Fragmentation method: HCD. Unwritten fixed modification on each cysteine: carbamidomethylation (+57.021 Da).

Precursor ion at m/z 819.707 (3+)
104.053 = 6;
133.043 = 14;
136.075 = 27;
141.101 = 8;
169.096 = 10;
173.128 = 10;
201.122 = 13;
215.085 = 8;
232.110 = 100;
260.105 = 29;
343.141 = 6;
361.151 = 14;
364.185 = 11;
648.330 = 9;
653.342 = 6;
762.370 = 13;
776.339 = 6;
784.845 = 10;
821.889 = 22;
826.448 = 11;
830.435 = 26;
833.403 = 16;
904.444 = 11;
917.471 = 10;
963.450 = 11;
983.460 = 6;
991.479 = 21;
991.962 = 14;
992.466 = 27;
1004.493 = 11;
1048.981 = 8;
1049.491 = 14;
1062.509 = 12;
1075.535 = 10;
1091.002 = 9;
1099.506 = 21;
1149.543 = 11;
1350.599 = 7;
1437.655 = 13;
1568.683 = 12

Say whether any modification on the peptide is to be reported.
No modifications to list.

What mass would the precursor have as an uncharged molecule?
Multiplying (m/z − 1.00728) by 3 gives a neutral mass of 2456.099 Da.

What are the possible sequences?
* CVTNGPFIMSSNSASAANGNDSKK [0.99]

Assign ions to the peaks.
232.110	a2
260.105	b2
992.466	y20^2 13C
1099.506	y22^2
991.479	y10
833.403	y8
991.962	y20^2
133.043	a1
361.151	b3
1049.491	y21^2 13C
1437.655	y15
762.370	y7
201.122	internal VT
1568.683	y16
1062.509	y11
963.450	y19^2
1149.543	y12
904.444	y9
784.845	y16^2
173.128	internal VT-CO
1091.002	y22-NH3^2
648.330	y6
1048.981	y21^2
1350.599	y14
776.339	b7
343.141	b3-H2O
983.460	y20-NH3^2
104.053	Imm-M

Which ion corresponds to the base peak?
m/z 232.110 is labelled a2, which refers to the first 2 residues (CV), charge 1+, minus CO.

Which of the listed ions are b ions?
b2, b3 and b7.